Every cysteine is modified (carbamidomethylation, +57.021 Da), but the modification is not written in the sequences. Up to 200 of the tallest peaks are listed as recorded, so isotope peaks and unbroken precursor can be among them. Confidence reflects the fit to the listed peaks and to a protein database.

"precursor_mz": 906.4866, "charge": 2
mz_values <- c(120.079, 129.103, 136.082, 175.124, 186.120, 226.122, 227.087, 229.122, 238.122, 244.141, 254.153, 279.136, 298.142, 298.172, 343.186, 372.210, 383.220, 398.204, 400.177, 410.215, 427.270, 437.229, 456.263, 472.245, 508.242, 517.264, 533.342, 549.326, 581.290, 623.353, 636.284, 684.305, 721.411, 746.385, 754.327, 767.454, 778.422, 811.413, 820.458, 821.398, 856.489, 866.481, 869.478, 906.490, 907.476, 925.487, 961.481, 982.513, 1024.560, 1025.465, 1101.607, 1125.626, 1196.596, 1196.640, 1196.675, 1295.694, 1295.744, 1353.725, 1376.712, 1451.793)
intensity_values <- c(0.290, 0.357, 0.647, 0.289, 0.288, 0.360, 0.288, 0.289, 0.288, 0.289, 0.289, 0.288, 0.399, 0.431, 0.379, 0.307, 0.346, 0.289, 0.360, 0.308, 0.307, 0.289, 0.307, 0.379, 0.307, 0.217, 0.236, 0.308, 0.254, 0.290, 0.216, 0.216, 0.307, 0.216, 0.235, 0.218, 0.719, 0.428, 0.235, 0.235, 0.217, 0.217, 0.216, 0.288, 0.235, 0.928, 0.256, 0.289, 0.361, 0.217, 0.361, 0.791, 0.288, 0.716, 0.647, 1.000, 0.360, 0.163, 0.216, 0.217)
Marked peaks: y13+ (1295.694) | y9+ (925.487) | y11+ (1125.626) | y8+ (778.422) | y12+ (1196.640) | y10+ (1024.560) | b5-H2O+ (400.177) | y5+ (549.326) | y7+ (721.411) | Imm-F (120.079) | precursor++ (906.490) | b6+ (517.264) | y15+ (1451.793) | b10-H2O+ (869.478)
ID: SSVSGVVATVFGATGFLGR
ID confidence: very likely, 90%
Other candidates: none close
PTMs: none
Precursor error: +0.5 ppm
Explained intensity: 32%
Bonds covered: 9 of 18
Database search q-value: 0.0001
Protein match: NADH dehydrogenase [ubiquinone] 1 alpha subcomplex subunit 9, mitochondrial (Ndufa9, Q9DC69)
Residues: 49-67
Observed mass: 1810.959 Da
Order not shown by the fragments: S1-S4, G5-V6, A13-T14, G15-R19

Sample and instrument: Species sampled: Mus musculus. Sample conditions: material: testis; genotype: PRSS37-EGFP knock-in heterozygous; extract: anti-GFP immunoprecipitation. Proteolytic enzyme: trypsin. Data were collected on TripleTOF 5600.